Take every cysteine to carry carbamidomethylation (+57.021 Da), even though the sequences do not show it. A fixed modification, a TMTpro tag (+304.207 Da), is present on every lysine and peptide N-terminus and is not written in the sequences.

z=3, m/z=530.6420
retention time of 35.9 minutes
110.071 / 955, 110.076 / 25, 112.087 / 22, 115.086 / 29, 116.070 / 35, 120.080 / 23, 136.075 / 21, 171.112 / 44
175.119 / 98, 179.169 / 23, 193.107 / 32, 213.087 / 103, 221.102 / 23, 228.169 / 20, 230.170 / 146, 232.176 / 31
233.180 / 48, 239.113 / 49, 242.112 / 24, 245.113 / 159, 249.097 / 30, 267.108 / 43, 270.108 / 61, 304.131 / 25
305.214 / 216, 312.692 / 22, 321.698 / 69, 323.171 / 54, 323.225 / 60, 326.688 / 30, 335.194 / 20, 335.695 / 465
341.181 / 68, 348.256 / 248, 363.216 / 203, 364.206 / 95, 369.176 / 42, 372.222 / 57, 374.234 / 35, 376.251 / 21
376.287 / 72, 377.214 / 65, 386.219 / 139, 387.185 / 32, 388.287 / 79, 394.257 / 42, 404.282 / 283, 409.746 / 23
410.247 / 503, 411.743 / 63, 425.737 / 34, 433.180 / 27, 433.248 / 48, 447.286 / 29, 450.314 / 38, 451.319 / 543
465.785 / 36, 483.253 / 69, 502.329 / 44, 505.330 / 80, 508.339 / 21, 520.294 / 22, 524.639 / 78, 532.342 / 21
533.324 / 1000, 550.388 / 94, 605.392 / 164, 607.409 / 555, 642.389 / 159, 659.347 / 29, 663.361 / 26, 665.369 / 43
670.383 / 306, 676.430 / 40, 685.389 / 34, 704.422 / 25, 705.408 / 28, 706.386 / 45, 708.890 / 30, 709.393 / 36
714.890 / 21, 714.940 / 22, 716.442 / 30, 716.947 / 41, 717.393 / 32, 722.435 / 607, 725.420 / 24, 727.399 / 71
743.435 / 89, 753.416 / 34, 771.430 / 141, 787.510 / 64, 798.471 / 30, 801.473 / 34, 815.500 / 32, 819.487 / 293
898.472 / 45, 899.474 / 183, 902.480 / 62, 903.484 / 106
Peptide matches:
1. VEHTPDGVK: 99%
Calculated monoisotopic mass: 1588.9070 Da | Precursor error: -1.8 ppm | Share of listed intensity explained: 68% | Bond coverage: 8 of 8 | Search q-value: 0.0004 | Protein's organism: Homo sapiens | Stretches of unproven order: none
Annotated peaks:
mz,ion
533.324,b2
110.071,imm. H
722.435,y4
607.409,y3
451.319,y1
410.247,y5++
335.695,b3++
670.383,b3
819.487,y5
404.282,b1
305.214,tag ion
642.389,a3
771.430,b4
386.219,b4++
213.087,internal PD
550.388,y2
743.435,a4
505.330,a2
524.639,precursor-H2O+++
376.287,a1
483.253,b6-H2O++
377.214,b4-H2O++
270.108,internal PDG
239.113,internal HT
267.108,internal EH
369.176,internal PDGV
425.737,b5-H2O++
801.473,y5-H2O
753.416,b4-H2O
249.097,internal EH-H2O
326.688,b3-H2O++
705.408,y4-NH3
704.422,y4-H2O
221.102,internal HT-H2O
520.294,y7-H2O++

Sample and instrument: Taxon: Homo sapiens. The digesting enzyme was trypsin. Mass spectrometer Orbitrap Exploris 480, fragmentation HCD.